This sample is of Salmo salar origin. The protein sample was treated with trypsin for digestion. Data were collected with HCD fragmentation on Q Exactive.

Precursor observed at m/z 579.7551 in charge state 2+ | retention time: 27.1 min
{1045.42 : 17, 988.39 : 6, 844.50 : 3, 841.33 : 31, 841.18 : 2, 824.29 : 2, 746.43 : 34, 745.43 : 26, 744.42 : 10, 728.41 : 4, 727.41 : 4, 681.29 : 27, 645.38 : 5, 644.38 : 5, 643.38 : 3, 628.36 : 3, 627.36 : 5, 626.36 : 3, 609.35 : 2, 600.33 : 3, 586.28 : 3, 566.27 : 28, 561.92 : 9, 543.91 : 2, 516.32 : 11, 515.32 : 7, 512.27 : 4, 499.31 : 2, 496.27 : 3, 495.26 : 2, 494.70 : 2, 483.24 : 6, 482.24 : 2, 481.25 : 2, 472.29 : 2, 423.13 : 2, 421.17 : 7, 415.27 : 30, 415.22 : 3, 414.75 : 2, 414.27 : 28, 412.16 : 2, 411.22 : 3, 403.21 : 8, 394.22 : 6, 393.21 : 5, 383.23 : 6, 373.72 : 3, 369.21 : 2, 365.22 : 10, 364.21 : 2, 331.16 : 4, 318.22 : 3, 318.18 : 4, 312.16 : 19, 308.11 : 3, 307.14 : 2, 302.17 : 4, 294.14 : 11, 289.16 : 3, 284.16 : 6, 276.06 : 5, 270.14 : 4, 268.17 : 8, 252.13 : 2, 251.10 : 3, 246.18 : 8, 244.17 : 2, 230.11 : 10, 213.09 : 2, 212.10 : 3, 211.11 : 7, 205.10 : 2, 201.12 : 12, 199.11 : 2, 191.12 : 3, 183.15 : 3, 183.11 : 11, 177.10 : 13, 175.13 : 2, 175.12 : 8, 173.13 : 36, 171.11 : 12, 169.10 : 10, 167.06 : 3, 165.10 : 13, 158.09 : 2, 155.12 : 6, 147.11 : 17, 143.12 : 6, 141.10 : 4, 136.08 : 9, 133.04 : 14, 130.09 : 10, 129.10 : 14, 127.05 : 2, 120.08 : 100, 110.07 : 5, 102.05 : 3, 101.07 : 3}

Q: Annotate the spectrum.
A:
  120.08 imm(F)
  841.33 y6
  566.27 y4
  681.29 y5
  1045.42 y8
  133.04 imm(C(cam))
  171.11 b2
  136.08 imm(Y)
  403.21 y3
  175.12 y1
  421.17 y6(2+)
  988.39 y7
  143.12 a2
  318.18 b3
  289.16 y2
  494.70 y7(2+)
  412.16 y6-18(2+)
  423.13 FC[Carbamidomethyl]D internal
  824.29 y6-17
  158.09 y1-17

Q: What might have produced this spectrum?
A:
* LGFC[Carbamidomethyl]DYNNR, very strong, 99%

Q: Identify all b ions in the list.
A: b2 and b3.

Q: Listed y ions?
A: y1, y2, y3, y4, y5, y6, y7 and y8.

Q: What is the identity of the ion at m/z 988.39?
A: It is y7 at m/z 988.39: the last 7 residues (FCDYNNR), charge 1+.

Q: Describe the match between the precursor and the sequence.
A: A theoretical m/z of 579.7535 puts the error at +2.8 ppm.